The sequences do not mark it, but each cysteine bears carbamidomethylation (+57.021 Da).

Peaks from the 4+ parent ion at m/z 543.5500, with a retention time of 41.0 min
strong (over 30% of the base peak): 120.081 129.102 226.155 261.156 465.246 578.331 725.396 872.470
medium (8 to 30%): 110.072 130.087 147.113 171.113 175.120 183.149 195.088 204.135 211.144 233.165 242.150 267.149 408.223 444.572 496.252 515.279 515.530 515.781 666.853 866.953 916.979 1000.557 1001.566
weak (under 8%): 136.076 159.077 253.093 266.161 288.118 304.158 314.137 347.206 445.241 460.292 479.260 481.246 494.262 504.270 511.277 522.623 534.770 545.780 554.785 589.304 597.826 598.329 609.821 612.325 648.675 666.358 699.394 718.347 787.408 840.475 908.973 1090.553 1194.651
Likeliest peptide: LPKTGETIHGHKFFIGFGGK
Est. probability: 99%
Next best: nothing close
Modifications: none | Share of listed intensity explained: 78% | Backbone bonds with an ion: 14 of 19 | Order taken from the database: T4-I8, G10-H11
Ion assignments: y(1) 147.113 | y(2) 204.135 | y(3) 261.156 | y(4) 408.223 | y(5) 465.246 | y(6) 578.331 | y(7) 725.396 | y(8) 872.470 | y(9) 1000.557 | y(11) 1194.651 | y(11) 2+ 597.826 | y(12) 2+ 666.358 | y(12) 3+ 444.572 | y(17) 2+ 916.979 | y(19) 4+ 515.279 | b(2) 211.144 | b(8) 840.475 | y(1)-H2O 129.102 | y(1)-NH3 130.087 | y(11)-NH3 2+ 589.304 | a(2) 183.149 | int. TG 159.077 | int. IG 171.113 | int. HG 195.088 | int. PK 226.155 | int. HK 266.161 | int. TGE 288.118 | immonium H 110.072 | immonium F 120.081 | y(19) 4+ isotope 515.530 | y(19) 4+ 2nd isotope 515.781 | y(11) 2+ isotope 598.329 | y(9) isotope 1001.566

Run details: The sample material stems from Homo sapiens. The proteins underwent trypsin digestion. Fragmentation | HCD.